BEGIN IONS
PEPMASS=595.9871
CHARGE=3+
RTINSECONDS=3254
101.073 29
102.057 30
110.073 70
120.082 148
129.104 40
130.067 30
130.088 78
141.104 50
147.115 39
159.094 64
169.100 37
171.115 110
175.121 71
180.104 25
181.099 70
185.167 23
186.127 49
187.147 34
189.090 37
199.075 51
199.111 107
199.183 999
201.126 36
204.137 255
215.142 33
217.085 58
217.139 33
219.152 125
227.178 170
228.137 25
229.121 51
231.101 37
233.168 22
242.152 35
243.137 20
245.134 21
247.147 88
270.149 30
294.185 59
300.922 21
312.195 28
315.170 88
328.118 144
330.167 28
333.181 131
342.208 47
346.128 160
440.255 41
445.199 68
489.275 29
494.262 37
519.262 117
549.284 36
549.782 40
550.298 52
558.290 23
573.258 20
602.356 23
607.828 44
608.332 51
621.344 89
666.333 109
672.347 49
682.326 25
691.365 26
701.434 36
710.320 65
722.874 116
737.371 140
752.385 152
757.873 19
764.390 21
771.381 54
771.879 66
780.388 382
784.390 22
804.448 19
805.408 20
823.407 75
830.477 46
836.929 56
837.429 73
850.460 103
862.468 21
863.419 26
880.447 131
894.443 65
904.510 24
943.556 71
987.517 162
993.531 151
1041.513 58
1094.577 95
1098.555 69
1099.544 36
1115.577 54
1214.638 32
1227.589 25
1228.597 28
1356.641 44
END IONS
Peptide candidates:
#1 LIDTEVQHLAFWE(cam)K, 60%
#2 LIDTEVQHLAFWEK(cam), 15%
Precursor neutral mass: 1784.939 Da
Peak assignments for the first candidate: [(101.07, "Q immonium"), (102.06, "E immonium"), (110.07, "H immonium"), (120.08, "F immonium"), (129.10, "y1-H2O+"), (130.09, "y1-NH3+"), (147.12, "y1+"), (159.09, "W immonium"), (189.09, "int. DT-CO"), (199.08, "int. DT-H2O"), (199.18, "a2+"), (201.13, "int. ID-CO"), (217.09, "int. DT"), (227.18, "b2+"), (228.14, "int. VQ"), (229.12, "int. ID"), (231.10, "int. TE"), (315.17, "y2-H2O+"), (328.12, "int. DTE-H2O"), (330.17, "int. IDT"), (333.18, "y2+"), (342.21, "b3+"), (346.13, "int. DTE"), (445.20, "int. DTEV"), (494.26, "y7++"), (519.26, "y3+"), (549.28, "y8-H2O++"), (549.78, "y8-NH3++"), (558.29, "y8++"), (607.83, "y9++"), (608.33, "y9++ 13C"), (666.33, "y4+"), (672.35, "y10++"), (722.87, "y11++"), (737.37, "y5+"), (771.38, "y12-H2O++"), (771.88, "y12-NH3++"), (780.39, "y12++"), (836.93, "y13++"), (837.43, "y13++ 13C"), (850.46, "y6+"), (987.52, "y7+"), (1098.56, "y8-NH3+"), (1115.58, "y8+"), (1214.64, "y9+")]

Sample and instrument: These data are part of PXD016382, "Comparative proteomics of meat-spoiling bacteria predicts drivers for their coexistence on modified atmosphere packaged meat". Experimental condition: material: bacterial cells; medium: meat simulation medium; time: exponential growth phase. The digesting enzyme was trypsin. Fragmentation was carried out by HCD, with Q Exactive HF-X as the instrument.